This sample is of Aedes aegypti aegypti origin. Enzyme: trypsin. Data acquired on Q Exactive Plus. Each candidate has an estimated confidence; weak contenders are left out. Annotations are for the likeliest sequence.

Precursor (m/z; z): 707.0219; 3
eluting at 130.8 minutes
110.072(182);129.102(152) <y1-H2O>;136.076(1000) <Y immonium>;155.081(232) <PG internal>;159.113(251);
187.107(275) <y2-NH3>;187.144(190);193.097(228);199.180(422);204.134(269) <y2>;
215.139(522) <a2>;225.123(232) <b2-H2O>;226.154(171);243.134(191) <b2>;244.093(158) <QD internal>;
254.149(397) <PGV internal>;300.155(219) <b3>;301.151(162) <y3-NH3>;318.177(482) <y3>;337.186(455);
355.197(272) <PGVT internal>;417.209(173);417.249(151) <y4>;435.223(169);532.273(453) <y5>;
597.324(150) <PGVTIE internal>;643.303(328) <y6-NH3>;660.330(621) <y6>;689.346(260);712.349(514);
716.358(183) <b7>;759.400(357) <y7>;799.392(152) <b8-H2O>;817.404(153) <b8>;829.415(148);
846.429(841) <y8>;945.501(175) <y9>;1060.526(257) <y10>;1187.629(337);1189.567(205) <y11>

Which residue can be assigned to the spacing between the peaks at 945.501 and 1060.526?
Here the gap is 115.025, a match for aspartate (D) with its residue mass of 115.027.

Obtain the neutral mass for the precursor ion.
It comes to 2118.044 Da, via (m/z − 1.00728) × 3.

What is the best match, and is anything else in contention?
{"ELGYPGVTIEDVSVQDVNGK": "high"}

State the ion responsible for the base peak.
It is Y immonium at m/z 136.076: the immonium ion of tyrosine.

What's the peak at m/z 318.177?
The ion y3 accounts for m/z 318.177: the last 3 residues (NGK), charge 1+.

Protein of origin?
Prophenoloxidase 5 (PO5, Q0VIL8), residues 426 to 445 (other genes whose proteins hold it: 2).